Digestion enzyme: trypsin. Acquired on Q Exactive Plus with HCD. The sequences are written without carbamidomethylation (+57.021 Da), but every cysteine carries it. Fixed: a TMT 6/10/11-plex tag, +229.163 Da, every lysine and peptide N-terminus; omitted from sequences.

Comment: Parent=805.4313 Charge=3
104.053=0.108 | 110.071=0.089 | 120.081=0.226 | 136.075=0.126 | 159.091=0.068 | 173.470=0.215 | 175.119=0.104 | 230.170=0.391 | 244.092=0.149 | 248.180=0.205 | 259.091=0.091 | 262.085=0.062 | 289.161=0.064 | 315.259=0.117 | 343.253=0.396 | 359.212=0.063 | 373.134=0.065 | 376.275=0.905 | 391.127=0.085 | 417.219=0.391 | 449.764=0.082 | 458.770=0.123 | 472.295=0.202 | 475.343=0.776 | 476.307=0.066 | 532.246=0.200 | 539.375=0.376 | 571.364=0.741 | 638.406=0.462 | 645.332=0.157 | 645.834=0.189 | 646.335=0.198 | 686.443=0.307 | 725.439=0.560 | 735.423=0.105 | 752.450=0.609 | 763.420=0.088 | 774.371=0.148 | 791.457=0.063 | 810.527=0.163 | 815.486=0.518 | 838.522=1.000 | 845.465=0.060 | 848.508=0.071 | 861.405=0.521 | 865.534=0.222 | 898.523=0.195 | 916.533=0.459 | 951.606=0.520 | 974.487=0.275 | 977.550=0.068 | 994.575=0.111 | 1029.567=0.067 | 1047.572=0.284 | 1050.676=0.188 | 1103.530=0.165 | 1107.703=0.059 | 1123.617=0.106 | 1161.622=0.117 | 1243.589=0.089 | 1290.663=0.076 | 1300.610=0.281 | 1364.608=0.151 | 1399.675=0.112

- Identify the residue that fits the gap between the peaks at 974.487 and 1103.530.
  For a gap of 129.043, the match is glutamate (E), with residue mass 129.043.

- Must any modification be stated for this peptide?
  Yes, it carries oxidation on M11.

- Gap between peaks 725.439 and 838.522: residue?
  For a gap of 113.083, the match is leucine or isoleucine (L/I), with residue mass 113.084.

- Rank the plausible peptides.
  EIVPGLIVGGM[Oxidation]ELSEIDGANR
Confidence: secure, 99%

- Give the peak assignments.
  175.119 y1, 289.161 y2, 417.219 y4, 532.246 y5, 645.332 y6, 774.371 y7, 861.405 y8, 974.487 y9, 1103.530 y10, 1364.608 y13, 359.212 b1, 472.295 b2, 571.364 b3, 725.439 b5, 838.522 b6, 951.606 b7, 1050.676 b8, 1107.703 b9, 1243.589 y12-CH4SO, 1300.610 y13-CH4SO, 1399.675 y14-CH4SO, 810.527 a6, 244.092 internal DGA, 262.085 internal GGM[Oxidation], 391.127 internal GGM[Oxidation]E, 104.053 Imm-M, 230.170 cleaved tag
Probably co-isolated: IPVFETMNEEELNYVK (3+, m/z 805.10): 376.275 y1, 475.343 y2, 539.375 b3, 638.406 y3, 686.443 b4, 752.450 y4, 815.486 b5, 865.534 y5, 916.533 b6, 994.575 y6, 1047.572 b7, 1123.617 y7, 1161.622 b8, 1290.663 b9